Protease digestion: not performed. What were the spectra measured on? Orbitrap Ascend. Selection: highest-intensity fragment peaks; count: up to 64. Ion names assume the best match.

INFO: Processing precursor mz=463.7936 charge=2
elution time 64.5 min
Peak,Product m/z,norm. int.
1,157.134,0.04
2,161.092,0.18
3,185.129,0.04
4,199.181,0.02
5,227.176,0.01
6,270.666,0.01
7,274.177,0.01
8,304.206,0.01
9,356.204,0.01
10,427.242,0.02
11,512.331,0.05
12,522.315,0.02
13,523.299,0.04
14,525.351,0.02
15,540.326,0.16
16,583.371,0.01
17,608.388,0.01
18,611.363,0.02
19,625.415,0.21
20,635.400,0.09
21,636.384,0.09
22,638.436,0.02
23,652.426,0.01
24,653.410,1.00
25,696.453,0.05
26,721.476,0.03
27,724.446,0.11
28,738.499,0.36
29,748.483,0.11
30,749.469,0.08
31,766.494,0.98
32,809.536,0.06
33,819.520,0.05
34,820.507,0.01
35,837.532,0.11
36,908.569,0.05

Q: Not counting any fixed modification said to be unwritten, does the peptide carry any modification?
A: Negative.

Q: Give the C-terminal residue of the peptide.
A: That is alanine (A).

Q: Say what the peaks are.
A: y2 +AA at 161.092 | y3 +L at 274.177 | b3 +QAR at 356.204 | b4 +A at 427.242 | b5 +L at 540.326 | b5^2 at 270.666 | b6 +L at 653.410 | b7 +L at 766.494 | b8 +A at 837.532 | b5-H2O at 522.315 | b5-NH3 at 523.299 | b6-H2O at 635.400 | b6-NH3 at 636.384 | b7-H2O at 748.483 | b7-NH3 at 749.469 | b8-H2O at 819.520 | b8-NH3 at 820.507 | a5 at 512.331 | a6 at 625.415 | a7 at 738.499 | a8 at 809.536 | internal AL-CO at 157.134 | internal AL at 185.129 | internal LL-CO at 199.181 | internal LL at 227.176

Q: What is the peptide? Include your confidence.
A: QARALLLAA
P(correct): 99%
Also possible: -

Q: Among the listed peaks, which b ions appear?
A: b3, b4, b5, b6, b7 and b8.

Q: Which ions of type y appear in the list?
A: y2 and y3.

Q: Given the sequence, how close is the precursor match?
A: We calculate m/z 463.7927, so the error is +1.9 ppm.